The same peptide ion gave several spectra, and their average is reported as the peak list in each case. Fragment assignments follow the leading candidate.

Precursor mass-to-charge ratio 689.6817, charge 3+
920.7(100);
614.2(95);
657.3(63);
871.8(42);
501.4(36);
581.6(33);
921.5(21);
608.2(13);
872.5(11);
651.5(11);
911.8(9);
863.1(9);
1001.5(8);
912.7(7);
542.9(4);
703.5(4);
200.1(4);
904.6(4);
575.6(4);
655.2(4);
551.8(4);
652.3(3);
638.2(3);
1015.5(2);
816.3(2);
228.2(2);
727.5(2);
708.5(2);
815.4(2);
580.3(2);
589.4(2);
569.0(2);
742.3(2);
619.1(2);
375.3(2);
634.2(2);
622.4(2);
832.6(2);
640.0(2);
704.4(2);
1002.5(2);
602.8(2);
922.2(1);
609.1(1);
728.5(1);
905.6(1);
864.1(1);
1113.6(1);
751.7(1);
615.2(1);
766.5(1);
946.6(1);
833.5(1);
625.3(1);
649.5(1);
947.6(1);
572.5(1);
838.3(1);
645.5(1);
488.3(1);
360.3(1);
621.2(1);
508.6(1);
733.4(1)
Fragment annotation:
y15 2+ 920.7
y15 3+ 614.2
precursor-H3PO4 3+ 657.3
y14 2+ or y15-H3PO4 2+ 871.8
y12 3+ 501.4
y14 3+ or y15-H3PO4 3+ 581.6
y15-H2O 3+ 608.2
y15-H2O 2+ or y15-NH3 2+ 911.8
y14-H2O 2+ 863.1
y6 703.5
a2 200.1
y9-H3PO4 1015.5
b2 228.2
y5 589.4
y6 M+1 704.4
Candidate: NIPLKEMKS(ph)NENTIISR [99%]
Mods: phosphorylation on S9 | Molecular formula: C84H148N25O31PS | Monoisotopic mass: 2066.0231 Da | Matched intensity: 75% | Order not fixed by the main ion series: N1-I2, P3-K5, E6-E11, T13-R17

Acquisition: In terms of species, the sample is from Plasmodium falciparum. How were the ions fragmented? By CID. Low-resolution MS/MS; allow 0.5 m/z on fragment masses.